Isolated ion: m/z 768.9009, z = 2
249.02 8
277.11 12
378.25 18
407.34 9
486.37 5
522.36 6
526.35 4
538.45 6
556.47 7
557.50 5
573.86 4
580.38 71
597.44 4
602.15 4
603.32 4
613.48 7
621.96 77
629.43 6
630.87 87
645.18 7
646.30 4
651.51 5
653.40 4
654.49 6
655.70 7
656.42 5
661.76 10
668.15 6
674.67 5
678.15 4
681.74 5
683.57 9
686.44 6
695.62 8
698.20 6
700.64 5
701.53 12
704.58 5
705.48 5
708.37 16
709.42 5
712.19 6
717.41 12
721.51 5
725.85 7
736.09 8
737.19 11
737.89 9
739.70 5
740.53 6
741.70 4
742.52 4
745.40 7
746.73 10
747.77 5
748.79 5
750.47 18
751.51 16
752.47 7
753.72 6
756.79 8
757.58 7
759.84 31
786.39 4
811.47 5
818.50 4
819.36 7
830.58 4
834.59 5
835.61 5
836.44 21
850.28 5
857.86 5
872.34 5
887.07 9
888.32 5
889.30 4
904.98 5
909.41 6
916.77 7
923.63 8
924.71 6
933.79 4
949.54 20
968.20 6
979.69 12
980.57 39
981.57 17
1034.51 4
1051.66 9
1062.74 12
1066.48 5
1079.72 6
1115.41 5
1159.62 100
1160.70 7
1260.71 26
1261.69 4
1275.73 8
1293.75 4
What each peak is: [(407.34, "y3"), (522.36, "y4"), (708.37, "y6"), (836.44, "y7"), (949.54, "y8"), (1062.74, "y9"), (1159.62, "y10"), (580.38, "y10 2+"), (1260.71, "y11"), (630.87, "y11 2+"), (277.11, "b2"), (378.25, "b3"), (701.53, "b6"), (1293.75, "b11"), (818.50, "y7-H2O"), (819.36, "y7-NH3"), (621.96, "y11-H2O 2+"), (811.47, "b7-H2O"), (1275.73, "b11-H2O"), (759.84, "p-H2O 2+"), (709.42, "y6 isotope"), (1160.70, "y10 isotope"), (1261.69, "y11 isotope")]
Best match: YLTPLIQGEDYPK
Confidence: very high
Molecular formula: C72H109N15O22
Monoisotopic mass: 1535.7872 Da
Precursor mass error: +0.1 ppm
Cleavages seen: 9 of 12
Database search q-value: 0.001
Order not fixed by the main ion series: Y1-L2, G8-E9, P12-K13

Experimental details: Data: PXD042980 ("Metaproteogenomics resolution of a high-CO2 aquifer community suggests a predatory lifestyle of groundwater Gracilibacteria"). The sample: organism: groundwater microbial community; material: filtered groundwater biomass; setting: high-CO2 cold-water geyser groundwater; extract: SDS protein extract, in-gel tryptic digest. Proteins were cut into peptides with trypsin. Note that the data were acquired on LTQ Orbitrap Elite with CID fragmentation. Expect fragment mass errors of up to 0.5 m/z.